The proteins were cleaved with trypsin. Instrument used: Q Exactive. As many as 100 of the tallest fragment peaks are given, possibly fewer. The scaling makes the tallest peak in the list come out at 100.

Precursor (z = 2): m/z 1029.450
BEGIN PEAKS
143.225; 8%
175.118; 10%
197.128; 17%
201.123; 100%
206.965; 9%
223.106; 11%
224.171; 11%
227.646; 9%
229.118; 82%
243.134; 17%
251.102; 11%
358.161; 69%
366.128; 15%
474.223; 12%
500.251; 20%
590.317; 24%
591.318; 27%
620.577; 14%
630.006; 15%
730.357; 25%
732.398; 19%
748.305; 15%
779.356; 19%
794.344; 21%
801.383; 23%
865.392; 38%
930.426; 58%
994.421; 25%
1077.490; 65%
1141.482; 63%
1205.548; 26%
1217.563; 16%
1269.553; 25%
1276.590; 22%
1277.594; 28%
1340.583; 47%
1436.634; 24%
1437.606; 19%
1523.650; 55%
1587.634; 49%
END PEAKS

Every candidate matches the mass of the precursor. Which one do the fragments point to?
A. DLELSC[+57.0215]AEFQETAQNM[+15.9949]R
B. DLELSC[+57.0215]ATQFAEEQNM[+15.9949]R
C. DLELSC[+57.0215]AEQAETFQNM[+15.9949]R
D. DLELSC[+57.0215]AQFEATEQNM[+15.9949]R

D, DLELSC[+57.0215]AQFEATEQNM[+15.9949]R. Totals of matched b and y ions: 8 for A, 7 for B, 7 for C and 10 for D.

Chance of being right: 0.99
Matched peaks:
ion	m/z
y1	175.118
y6	794.344
y7	865.392
y8	994.421
y9	1141.482
y10	1269.553
y11	1340.583
y13	1587.634
b2	229.118
b3	358.161
y7-CH4SO	801.383
y8-CH4SO	930.426
y9-CH4SO	1077.490
y10-CH4SO	1205.548
y11-CH4SO	1276.590
y13-CH4SO	1523.650
a2	201.123
int LE	243.134
y11-CH4SO M+1	1277.594